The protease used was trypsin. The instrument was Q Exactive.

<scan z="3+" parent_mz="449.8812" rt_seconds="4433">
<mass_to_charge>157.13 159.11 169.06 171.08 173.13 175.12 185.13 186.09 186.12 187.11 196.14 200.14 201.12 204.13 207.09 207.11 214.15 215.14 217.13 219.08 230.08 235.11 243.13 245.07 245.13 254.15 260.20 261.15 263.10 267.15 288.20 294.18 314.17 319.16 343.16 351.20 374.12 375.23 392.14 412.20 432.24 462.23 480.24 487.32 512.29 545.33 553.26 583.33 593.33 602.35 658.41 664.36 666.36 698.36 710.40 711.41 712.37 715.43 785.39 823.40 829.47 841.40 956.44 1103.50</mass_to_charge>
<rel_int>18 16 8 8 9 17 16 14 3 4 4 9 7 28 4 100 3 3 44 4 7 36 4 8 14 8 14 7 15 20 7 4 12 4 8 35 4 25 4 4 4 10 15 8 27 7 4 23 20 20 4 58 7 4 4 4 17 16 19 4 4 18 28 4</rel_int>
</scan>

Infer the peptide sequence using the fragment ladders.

Precursor record: m/z 449.8812 | charge 3+ | neutral mass 1346.622 Da.

y series, read from the C-terminus, starting from water plus a proton (19.018):
y1 175.12: +156.10 = R
y2 288.20: +113.08 = L/I
y3 375.23: +87.03 = S
y4 512.29: +137.06 = H
y5 583.33: +71.04 = A
y6 712.37: +129.04 = E
y7 841.40: +129.03 = E
y8 956.44: +115.04 = D
y9 1103.50: +147.06 = F
What is left from the last y ion to MH+: 244.13 = a gap (could be F + P, or L/I + M, in either order)

From these steps alone: <gap 244.13>FDEEAHSLR. L is written for L/I.

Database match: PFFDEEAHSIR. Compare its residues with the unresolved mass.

PF accounts for the 244.13 gap (calc. 244.121).
Calculated mass 1346.626 Da; observed 1346.622 Da.

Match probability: 0.99
Explained peaks:
217.13 a2
956.44 y8
512.29 y4
375.23 y3
583.33 y5
841.40 y7
712.37 y6
175.12 y1
245.13 b2
288.20 y2
1103.50 y9
374.12 int. DEE
823.40 y7-H2O
392.14 int. FDE
412.20 y7-H2O++